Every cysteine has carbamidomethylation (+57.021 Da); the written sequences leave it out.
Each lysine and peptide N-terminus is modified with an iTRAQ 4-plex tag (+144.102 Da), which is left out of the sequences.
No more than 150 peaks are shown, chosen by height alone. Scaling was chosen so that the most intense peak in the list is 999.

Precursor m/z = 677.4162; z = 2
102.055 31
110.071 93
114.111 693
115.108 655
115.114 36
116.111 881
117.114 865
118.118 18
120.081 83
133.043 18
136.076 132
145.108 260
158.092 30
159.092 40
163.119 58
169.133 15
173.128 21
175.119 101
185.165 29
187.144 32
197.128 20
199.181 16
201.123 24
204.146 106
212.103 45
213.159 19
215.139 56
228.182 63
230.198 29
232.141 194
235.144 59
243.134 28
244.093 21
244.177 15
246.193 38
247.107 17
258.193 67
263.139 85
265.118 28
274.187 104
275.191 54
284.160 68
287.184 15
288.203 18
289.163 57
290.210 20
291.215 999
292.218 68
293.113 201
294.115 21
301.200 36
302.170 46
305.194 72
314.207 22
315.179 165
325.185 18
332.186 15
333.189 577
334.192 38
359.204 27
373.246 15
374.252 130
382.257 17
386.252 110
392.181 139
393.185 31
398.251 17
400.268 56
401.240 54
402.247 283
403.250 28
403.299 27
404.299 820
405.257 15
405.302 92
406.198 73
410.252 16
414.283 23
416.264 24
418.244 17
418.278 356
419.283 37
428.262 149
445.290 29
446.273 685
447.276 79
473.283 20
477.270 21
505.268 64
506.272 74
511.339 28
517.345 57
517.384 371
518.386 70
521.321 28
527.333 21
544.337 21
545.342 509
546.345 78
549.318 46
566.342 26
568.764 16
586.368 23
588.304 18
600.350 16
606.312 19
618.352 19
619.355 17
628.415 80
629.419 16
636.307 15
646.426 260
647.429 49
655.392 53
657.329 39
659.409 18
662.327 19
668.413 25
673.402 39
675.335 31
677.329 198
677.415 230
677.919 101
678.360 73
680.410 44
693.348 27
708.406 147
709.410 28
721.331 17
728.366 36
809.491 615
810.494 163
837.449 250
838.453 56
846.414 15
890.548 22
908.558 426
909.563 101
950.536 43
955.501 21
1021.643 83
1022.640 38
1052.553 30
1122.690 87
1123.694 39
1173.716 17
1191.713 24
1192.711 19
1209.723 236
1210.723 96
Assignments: 291.22 y1, 116.11 reporter, 117.11 reporter, 404.30 y2, 114.11 reporter, 446.27 b3, 115.11 reporter, 809.49 y5, 333.19 b2, 545.34 b4, 908.56 y6, 517.38 y3, 418.28 a3, 145.11 tag ion, 646.43 y4, 837.45 b6, 677.42 precursor^2, 293.11 int. YE, 232.14 b1, 315.18 b2-H2O, 810.49 y5 isotope, 428.26 b3-H2O, 708.41 b5, 392.18 int. VYE, 136.08 immonium Y, 204.15 a1, 274.19 y1-NH3, 677.92 precursor^2 isotope, 909.56 y6 isotope, 405.30 y2 isotope, 1122.69 y8, 263.14 int. VY, 1021.64 y7, 628.42 y4-H2O, 447.28 b3 isotope, 546.35 b4 isotope, 406.20 int. YEI, 305.19 a2, 518.39 y3 isotope, 292.22 y1 isotope, 505.27 int. IVYE, 235.14 int. VY-CO, 517.35 a4, 838.45 b6 isotope, 215.14 int. TI, 647.43 y4 isotope, 680.41 a5, 950.54 b7, 1123.69 y8 isotope, 1022.64 y7 isotope, 334.19 b2 isotope, 419.28 a3 isotope, 115.11 reporter, 187.14 int. TI-CO, 393.19 int. VYE isotope, 102.06 immonium E, 185.17 int. IV-CO, 709.41 b5 isotope, 265.12 int. YE-CO, 243.13 int. EI, 668.41 precursor-H2O^2, 314.21 int. TIV, 890.55 y6-H2O, 477.27 int. TIVY, 294.12 int. YE isotope, 527.33 b4-H2O, 197.13 int. TI-H2O, 213.16 int. IV, 118.12 reporter isotope, 629.42 y4-H2O isotope
Best match: STIVYEILK
Estimated probability: 99%
PTMs: only the fixed ones | Precursor mass error: +1.4 ppm | Bond coverage: 8 of 8 | Protein match: Anoctamin-1 (Ano1, Q8BHY3) | Residues: 247-255 | Observed mass: 1352.818 Da | Order not shown by the fragments: none

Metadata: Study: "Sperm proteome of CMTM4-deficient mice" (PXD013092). The biological material was derived from Mus musculus. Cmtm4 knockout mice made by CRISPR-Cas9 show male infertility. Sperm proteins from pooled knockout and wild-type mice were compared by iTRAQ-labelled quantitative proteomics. Experimental condition: material: sperm; itraq mix: Cmtm4 knockout and wild type. The digesting enzyme was trypsin. Run on Q Exactive.